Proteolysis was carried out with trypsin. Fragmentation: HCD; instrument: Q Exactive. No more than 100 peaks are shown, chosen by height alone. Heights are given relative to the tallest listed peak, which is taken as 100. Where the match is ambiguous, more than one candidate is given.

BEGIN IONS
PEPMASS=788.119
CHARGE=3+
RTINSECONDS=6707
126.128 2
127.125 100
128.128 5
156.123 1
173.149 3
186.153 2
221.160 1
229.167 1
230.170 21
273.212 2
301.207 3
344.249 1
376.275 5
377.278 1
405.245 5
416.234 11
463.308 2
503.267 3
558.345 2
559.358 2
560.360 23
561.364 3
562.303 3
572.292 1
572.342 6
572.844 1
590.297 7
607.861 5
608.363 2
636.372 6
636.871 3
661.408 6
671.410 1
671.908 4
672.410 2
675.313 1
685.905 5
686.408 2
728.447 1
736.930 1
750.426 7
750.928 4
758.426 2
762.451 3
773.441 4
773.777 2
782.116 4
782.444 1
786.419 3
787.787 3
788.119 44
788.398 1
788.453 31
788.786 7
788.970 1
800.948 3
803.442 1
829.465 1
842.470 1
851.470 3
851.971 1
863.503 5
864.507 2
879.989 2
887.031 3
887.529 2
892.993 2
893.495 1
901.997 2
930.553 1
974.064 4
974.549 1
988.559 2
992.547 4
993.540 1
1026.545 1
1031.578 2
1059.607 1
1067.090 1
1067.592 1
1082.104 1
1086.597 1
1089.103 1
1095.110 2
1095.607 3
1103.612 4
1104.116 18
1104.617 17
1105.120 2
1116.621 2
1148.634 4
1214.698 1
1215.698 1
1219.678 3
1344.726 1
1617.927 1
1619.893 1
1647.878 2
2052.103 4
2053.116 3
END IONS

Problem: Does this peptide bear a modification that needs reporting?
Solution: Yes. Modification list: a TMT 6/10/11-plex tag on the N-terminus, a TMT 6/10/11-plex tag on K7 and a TMT 6/10/11-plex tag on K17.

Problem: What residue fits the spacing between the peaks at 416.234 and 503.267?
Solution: Observed 87.033, residue mass 87.032, matched to serine (S).

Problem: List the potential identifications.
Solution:
1. [TMT6plex]-ADSSPVK[TMT6plex]AGVETTTPSK[TMT6plex] (confidence 99%)

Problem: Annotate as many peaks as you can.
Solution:
  376.28 y(1)
  463.31 y(2)
  560.36 y(3)
  661.41 y(4)
  762.45 y(5)
  863.50 y(6)
  992.55 y(7)
  1148.63 y(9)
  1219.68 y(10)
  887.03 y(13)^2
  930.55 y(14)^2
  974.06 y(15)^2
  1031.58 y(16)^2
  301.21 b(1)
  416.23 b(2)
  503.27 b(3)
  590.30 b(4)
  786.42 b(6)
  572.34 b(7)^2
  607.86 b(8)^2
  636.37 b(9)^2
  685.91 b(10)^2
  750.43 b(11)^2
  800.95 b(12)^2
  851.47 b(13)^2
  902.00 b(14)^2
  572.29 b(4)-18
  842.47 b(13)-18^2
  892.99 b(14)-18^2
  273.21 a(1)
  562.30 a(4)
  758.43 a(6)
  782.12 p-18^3
  788.12 p^3
  230.17 whole tag
  126.13 reporter ion
  127.13 reporter ion
  128.13 reporter ion
  377.28 y(1) isotope
  561.36 y(3) isotope
  572.84 b(7)^2 isotope
  608.36 b(8)^2 isotope
  636.87 b(9)^2 isotope
  686.41 b(10)^2 isotope
  750.93 b(11)^2 isotope
  782.44 p-18^3 isotope
  788.45 p^3 isotope
  788.79 p^3 2nd isotope
  851.97 b(13)^2 isotope
  864.51 y(6) isotope
  887.53 y(13)^2 isotope
  893.50 b(14)-18^2 isotope

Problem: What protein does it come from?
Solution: Immunoglobulin lambda constant 2 (IGLC2, P0DOY2), residues 44 to 60; number of other genes with the same peptide: 1.